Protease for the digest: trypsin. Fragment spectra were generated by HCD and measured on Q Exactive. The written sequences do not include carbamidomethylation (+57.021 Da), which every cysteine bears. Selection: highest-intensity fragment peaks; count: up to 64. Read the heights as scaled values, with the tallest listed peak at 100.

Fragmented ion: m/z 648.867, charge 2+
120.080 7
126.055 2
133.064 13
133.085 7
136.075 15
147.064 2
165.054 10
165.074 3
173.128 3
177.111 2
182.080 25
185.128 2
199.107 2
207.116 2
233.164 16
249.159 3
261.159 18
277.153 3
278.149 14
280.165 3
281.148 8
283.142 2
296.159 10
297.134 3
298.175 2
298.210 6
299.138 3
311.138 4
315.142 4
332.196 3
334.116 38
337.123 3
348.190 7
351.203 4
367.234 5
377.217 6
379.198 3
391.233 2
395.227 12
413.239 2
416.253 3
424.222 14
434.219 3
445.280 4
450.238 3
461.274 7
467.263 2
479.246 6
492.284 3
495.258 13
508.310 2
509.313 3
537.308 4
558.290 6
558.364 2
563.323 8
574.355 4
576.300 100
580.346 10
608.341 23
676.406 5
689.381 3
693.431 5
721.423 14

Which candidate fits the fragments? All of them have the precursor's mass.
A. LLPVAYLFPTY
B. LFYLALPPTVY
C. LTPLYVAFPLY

The answer is B, LFYLALPPTVY. The b and y ions that match come to 1 for A, 10 for B and 1 for C.

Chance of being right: 0.99
What each peak is:
182.080  y1
281.148  y2
479.246  y4
576.300  y5
689.381  y6
261.159  b2
424.222  b3
537.308  b4
608.341  b5
721.423  b6
558.290  y5-H2O
233.164  a2
509.313  a4
580.346  a5
693.431  a6
185.128  internal LA
199.107  internal PT
249.159  internal YL-CO
277.153  internal YL
278.149  internal PPT-H2O
280.165  internal PTV-H2O
283.142  internal FY-CO
296.159  internal PPT
298.175  internal PTV
298.210  internal LAL
311.138  internal FY
348.190  internal YLA
395.227  internal PPTV
461.274  internal YLAL
495.258  internal FYLA
120.080  immonium F
136.075  immonium Y